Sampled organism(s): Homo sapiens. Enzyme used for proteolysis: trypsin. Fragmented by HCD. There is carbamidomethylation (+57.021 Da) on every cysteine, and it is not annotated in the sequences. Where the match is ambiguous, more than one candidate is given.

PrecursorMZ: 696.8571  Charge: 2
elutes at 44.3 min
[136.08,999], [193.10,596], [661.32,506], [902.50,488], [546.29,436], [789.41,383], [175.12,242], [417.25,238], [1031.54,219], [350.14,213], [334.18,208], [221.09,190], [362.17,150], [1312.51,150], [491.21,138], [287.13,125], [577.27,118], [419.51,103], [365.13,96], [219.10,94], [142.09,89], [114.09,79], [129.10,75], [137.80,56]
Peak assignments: a1 = 114.09; imm Y = 136.08; b1 = 142.09; y1 = 175.12; int(GY-CO) = 193.10; int(GY) = 221.09; y2-NH3 = 287.13; a3 = 334.18; int(GYE) = 350.14; b3 = 362.17; y3 = 417.25; b4 = 491.21; y4 = 546.29; y5 = 661.32; y6 = 789.41; y7 = 902.50; y8 = 1031.54
Peptide: [+42.0106]-VGYELKDEIER
Conf.: secure
Close rivals: n/a
Modifications: acetylation on the N-terminus
Monoisotopic mass: 1391.6933 Da
Explained intensity: 88%
Taxon: Homo sapiens
Order not shown by the fragments: G2-Y3, I9-E10